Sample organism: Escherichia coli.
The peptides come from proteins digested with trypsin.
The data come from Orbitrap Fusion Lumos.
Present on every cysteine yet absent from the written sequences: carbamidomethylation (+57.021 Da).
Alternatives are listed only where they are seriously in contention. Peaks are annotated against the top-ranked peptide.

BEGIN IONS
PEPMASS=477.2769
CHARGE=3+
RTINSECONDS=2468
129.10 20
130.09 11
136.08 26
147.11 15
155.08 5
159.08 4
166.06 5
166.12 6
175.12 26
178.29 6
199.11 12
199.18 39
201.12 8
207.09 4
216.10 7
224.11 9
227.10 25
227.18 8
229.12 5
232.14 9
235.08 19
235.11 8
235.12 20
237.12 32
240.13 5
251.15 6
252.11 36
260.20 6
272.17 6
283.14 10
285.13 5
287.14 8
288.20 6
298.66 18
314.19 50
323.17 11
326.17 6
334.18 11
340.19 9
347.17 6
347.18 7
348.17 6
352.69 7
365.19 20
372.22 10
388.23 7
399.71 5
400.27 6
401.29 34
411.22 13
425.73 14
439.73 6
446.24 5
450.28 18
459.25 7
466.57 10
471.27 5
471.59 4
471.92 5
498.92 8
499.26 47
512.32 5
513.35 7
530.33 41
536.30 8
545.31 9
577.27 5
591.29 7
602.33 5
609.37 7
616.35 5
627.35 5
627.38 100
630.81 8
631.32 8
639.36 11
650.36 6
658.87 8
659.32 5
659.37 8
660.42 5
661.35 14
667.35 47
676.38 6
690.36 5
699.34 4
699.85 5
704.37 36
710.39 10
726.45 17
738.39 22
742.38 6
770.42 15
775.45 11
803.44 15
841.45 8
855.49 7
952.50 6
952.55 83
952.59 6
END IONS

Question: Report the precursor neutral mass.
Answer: Taking the proton mass 1.00728 off the m/z and then multiplying by 3 gives 1428.809 Da.

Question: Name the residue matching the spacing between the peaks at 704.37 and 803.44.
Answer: A residue mass of 99.07, that of valine (V), matches the observed gap of 99.07.

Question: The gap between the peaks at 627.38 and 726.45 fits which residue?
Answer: The step is 99.07; valine (V) has residue mass 99.07 and matches it.

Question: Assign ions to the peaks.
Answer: 175.12 [y1 +R], 288.20 [y2 +I], 401.29 [y3 +L], 530.33 [y4 +E], 627.38 [y5 +P], 314.19 [y5^2], 726.45 [y6 +V], 855.49 [y7 +E], 952.55 [y8 +P], 545.31 [y9^2 +H], 602.33 [y10^2 +N], 658.87 [y11^2 +L], 227.18 [b2 +LL], 704.37 [b6], 352.69 [b6^2], 803.44 [b7 +V], 512.32 [y4-H2O], 609.37 [y5-H2O], 536.30 [y9-H2O^2], 650.36 [y11-NH3^2], 199.18 [a2], 676.38 [a6], 775.45 [a7], 326.17 [int. PEV], 340.19 [int. PEL], 365.19 [int. LNH], 659.37 [y11^2 iso1]

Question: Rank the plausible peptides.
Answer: LLNHPEVPELIR [99%]